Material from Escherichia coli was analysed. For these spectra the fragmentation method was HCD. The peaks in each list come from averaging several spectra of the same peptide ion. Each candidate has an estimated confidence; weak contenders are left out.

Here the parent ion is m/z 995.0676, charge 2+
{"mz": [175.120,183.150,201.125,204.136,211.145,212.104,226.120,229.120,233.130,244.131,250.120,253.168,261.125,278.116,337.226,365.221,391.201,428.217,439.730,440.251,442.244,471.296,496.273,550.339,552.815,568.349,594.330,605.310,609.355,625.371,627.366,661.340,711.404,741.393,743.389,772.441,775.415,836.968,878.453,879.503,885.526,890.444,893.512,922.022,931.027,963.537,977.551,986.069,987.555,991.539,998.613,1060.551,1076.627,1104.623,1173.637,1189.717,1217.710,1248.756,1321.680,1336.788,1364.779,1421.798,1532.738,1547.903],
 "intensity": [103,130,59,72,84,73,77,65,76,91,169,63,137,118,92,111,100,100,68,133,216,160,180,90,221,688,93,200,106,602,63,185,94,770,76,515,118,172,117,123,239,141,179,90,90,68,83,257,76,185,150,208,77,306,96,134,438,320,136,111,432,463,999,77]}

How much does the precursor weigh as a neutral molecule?
Neutral mass = 2 × (m/z − 1.00728) = 1988.121 Da.

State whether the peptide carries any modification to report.
No, nothing to report.

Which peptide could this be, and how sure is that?
#1 LRGDALDHLLIFGPPGLGK, almost certain

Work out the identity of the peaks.
internal LD-CO at 201.13, y2 at 204.14, internal LD at 229.12, b2-NH3 at 253.17, internal PPGL at 365.22, b4 at 442.24, y5 at 471.30, b9++ at 496.27, b10++ at 552.82, y6 at 568.35, b11++ at 609.36, y7 at 625.37, b13++ at 711.40, b7 at 741.39, y8 at 772.44, b16++ at 836.97, b8 at 878.45, y9 at 885.53, b17++ at 893.51, b18++ at 922.02, a9 at 963.54, precursor-H2O++ at 986.07, b9 at 991.54, y10 at 998.61, a10 at 1076.63, b10 at 1104.62, a11 at 1189.72, b11 at 1217.71, y12 at 1248.76, a12 at 1336.79, b12 at 1364.78, b13 at 1421.80, y15 at 1547.90

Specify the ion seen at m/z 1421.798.
The annotation at m/z 1421.798 is b13, which stands for the first 13 residues (LRGDALDHLLIFG), charge 1+.

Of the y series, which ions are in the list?
y2, y5, y6, y7, y8, y9, y10, y12 and y15.